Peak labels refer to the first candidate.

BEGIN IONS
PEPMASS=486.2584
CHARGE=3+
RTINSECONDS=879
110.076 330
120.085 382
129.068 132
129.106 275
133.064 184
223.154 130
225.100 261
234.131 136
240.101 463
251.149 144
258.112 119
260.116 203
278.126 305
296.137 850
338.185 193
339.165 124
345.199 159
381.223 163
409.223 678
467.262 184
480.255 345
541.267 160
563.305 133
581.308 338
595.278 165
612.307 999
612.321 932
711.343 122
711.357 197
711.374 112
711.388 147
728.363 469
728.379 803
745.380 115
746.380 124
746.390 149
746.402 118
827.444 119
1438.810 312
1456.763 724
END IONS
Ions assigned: 133.064 [y1 +N], 541.267 [y5], 612.307 [y6 +A], 711.374 [y7 +V], 258.112 [b2 +EQ], 746.380 [b6], 595.278 [y6-17], 240.101 [b2-18], 339.165 [b3-18], 467.262 [b4-18], 234.131 [b4-18(2+)], 581.308 [b5-18], 728.379 [b6-18], 827.444 [b7-18], 480.255 [prec-18(3+)], 1456.763 [prec], 278.126 [int. ASH-18], 296.137 [int. ASH], 338.185 [int. SHI], 409.223 [int. ASHI]
Assignment: EQVKNFVASHIAN (very likely, 90%)
Modifications: none | Chemical formula: C64H101N19O20 | Calculated mass: 1455.7470 Da | Error: +4.3 ppm | Intensity explained: 59% | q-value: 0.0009 | Neutral mass: 1455.753 Da

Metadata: The material is from Homo sapiens. Sample conditions: run type: fraction series; strain: IHW09100; material: HLA-homozygous B lymphoblastoid cells; medium: RPMI with 15% fetal bovine serum and sodium pyruvate; extract: HLA-DQ-bound peptides (SPVL3 antibody affinity eluate); fraction: RP-HPLC fraction 19. No digest: the peptides were measured without adding a protease. Which instrument? TripleTOF 5600.